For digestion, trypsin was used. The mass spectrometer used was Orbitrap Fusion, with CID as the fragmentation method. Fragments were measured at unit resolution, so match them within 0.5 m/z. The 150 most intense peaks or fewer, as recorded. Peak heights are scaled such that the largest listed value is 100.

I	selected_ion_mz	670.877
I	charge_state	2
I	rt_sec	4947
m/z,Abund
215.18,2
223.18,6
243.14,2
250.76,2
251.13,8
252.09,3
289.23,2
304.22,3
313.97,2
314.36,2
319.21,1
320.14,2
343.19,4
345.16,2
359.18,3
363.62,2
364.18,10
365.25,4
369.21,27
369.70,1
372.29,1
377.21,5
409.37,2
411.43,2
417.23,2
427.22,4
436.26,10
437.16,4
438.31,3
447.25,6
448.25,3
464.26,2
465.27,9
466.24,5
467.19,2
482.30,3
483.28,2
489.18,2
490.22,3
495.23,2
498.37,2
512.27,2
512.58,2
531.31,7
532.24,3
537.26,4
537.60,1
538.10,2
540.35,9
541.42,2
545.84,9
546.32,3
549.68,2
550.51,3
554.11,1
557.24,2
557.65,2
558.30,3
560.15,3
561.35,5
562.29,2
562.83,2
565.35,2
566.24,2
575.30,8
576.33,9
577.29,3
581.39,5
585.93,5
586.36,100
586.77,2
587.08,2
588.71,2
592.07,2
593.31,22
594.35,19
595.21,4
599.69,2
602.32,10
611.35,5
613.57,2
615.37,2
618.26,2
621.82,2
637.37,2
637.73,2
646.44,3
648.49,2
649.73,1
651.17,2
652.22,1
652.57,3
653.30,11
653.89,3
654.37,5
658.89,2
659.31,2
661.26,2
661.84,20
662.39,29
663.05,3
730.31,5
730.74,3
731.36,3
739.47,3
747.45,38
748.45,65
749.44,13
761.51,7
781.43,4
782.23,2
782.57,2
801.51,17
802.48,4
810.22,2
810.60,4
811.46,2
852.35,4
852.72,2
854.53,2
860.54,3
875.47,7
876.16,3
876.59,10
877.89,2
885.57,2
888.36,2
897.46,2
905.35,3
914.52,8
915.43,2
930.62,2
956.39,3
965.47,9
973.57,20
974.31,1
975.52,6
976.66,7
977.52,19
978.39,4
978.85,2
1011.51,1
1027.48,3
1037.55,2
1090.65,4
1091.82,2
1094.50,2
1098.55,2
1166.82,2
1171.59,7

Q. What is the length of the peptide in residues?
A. 12 residues.

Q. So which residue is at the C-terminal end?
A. Arginine, written R.

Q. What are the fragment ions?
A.
b6-H2O 593.31
parent-H2O++ 661.84
y7 801.51
y5 602.32
b5 540.35
y8 914.52
y4 531.31
b6 611.35
y6 730.31
b4 427.22
b8 810.60
y7 iso1 802.48
b7 739.47
y4 iso1 532.24
y2 304.22
y10 1098.55
y3 417.23
y8 iso1 915.43
b2 243.14
a2 215.18
b10 1037.55
b8 iso1 811.46
b5 iso1 541.42

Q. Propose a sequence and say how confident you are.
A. LEALLAQANLER
Confidence in the match: 99%
Alternatives: nothing close

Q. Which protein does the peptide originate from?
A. Suppressor of forked domain-containing protein (AB1Y20_002334, A0AB34JAS5), residues 343 to 354.

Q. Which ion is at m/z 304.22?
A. m/z 304.22 is identified as y2, representing the last 2 residues (ER), charge 1+.

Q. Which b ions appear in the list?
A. b2, b4, b5, b6, b7, b8 and b10.